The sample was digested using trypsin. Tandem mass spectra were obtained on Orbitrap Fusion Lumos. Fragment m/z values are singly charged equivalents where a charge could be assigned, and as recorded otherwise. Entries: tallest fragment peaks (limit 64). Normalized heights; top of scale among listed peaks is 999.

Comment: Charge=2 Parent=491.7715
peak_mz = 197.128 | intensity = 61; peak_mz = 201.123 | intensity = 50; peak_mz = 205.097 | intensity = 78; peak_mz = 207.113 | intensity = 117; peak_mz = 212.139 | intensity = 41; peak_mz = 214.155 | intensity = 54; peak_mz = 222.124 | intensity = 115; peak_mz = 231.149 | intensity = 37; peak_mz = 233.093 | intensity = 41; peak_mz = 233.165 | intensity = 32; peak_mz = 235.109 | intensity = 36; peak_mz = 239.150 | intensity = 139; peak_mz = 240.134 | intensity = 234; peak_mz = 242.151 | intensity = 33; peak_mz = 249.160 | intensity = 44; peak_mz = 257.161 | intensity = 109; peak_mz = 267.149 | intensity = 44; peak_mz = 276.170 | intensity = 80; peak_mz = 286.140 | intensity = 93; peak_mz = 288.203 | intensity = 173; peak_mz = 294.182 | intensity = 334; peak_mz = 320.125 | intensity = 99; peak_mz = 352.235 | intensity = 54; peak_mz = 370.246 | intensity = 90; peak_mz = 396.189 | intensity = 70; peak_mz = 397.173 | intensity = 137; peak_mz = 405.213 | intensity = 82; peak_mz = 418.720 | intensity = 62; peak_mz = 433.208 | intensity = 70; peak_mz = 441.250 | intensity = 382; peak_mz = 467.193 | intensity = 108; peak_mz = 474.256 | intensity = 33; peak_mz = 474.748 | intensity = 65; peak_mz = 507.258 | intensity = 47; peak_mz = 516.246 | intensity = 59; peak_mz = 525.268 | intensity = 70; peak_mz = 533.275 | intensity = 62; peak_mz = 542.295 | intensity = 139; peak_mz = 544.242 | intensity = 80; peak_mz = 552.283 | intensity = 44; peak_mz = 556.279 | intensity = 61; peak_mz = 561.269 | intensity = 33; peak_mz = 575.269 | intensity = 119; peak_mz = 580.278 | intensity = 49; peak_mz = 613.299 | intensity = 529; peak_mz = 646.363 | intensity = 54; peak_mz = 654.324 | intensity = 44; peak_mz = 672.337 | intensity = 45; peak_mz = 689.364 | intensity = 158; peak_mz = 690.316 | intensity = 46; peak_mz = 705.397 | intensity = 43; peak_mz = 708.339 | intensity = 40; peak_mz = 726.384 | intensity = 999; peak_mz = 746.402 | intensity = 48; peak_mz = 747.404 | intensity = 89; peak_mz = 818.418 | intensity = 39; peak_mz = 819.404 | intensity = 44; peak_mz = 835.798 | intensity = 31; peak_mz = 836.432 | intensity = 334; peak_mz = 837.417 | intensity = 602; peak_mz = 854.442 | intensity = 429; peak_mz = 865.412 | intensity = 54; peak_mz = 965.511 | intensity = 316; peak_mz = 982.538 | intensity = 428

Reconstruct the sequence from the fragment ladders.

The precursor, m/z 491.7715 with charge state 2+, has neutral mass 981.528 Da.

y series, read from the C-terminus, beginning at water plus a proton (19.018):
y2 294.182: +275.164 = a gap (could be F + K, in either order)
y3 441.250: +147.068 = F
y4 556.279: +115.029 = D
y5 613.299: +57.020 = G
y6 726.384: +113.085 = L/I
y7 854.442: +128.058 = Q
The gap from the last y ion to the whole peptide (MH+) is 128.09, which corresponds to K

The b series goes from the N-terminus, and its starting value is a proton (1.007):
b2 257.161: +256.154 = a gap (could be K + Q, in either order)
b3 370.246: +113.085 = L/I
b5 542.295: +172.049 = a gap (could be D + G, in either order)
b6 689.364: +147.069 = F
b7 836.432: +147.068 = F
Last b ion to MH+ minus water: 128.09 = K

The peptide that matches is KQIGDFFK, with a calculated mass of 981.528 Da. The ladders do not distinguish L from I.

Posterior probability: 99%
Peak labels: {"int. QI-CO": 214.155, "b2-H2O": 239.150, "b2-NH3": 240.134, "int. QI": 242.151, "b2": 257.161, "y2-H2O": 276.170, "int. IGD": 286.140, "y2": 294.182, "int. GDF": 320.125, "b3-H2O": 352.235, "b3": 370.246, "b7++": 418.720, "int. IGDF": 433.208, "y3": 441.250, "int. GDFF": 467.193, "b5-NH3": 525.268, "b5": 542.295, "y4": 556.279, "y5": 613.299, "b6-NH3": 672.337, "b6": 689.364, "y6": 726.384, "b7-H2O": 818.418, "b7-NH3": 819.404, "b7": 836.432, "y7-NH3": 837.417, "y7": 854.442, "precursor": 982.538}